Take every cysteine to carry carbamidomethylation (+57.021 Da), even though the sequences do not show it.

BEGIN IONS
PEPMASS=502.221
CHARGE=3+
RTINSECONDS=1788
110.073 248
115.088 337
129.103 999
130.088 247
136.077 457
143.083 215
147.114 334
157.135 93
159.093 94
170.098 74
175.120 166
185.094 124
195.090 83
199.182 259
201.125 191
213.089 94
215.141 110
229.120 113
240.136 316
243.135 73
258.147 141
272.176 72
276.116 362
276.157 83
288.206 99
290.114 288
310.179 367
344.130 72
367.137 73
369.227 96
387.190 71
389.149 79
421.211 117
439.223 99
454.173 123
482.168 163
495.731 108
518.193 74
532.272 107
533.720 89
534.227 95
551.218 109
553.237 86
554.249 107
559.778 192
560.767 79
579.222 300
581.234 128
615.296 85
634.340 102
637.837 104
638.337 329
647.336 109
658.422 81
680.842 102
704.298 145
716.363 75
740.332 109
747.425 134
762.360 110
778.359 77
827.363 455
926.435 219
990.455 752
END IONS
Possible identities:
1. PDGDGHVSWDEYK, 99%
Modified residues: none; Elemental formula: C66H89N17O24; Cleavages seen: 10 of 12; Protein: 45 kDa calcium-binding protein (SDF4, Q9BRK5); Location: 151-163; Organism: Homo sapiens
Peak identities: {"129.10": "y1-H2O", "136.08": "immonium Y", "827.36": "y6", "310.18": "y2", "147.11": "y1", "579.22": "b6", "290.11": "b6^2", "110.07": "immonium H", "130.09": "y1-NH3", "926.44": "y7", "704.30": "y12^2", "185.09": "a2", "421.21": "y3-H2O", "740.33": "y5", "554.25": "y4", "439.22": "y3", "159.09": "immonium W", "213.09": "b2", "533.72": "b10^2", "389.15": "int(SWD)", "560.77": "y9^2", "518.19": "int(SWDE)", "367.14": "int(GDGH)"}

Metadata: The sample originates from Homo sapiens. Ion dissociation was performed by HCD.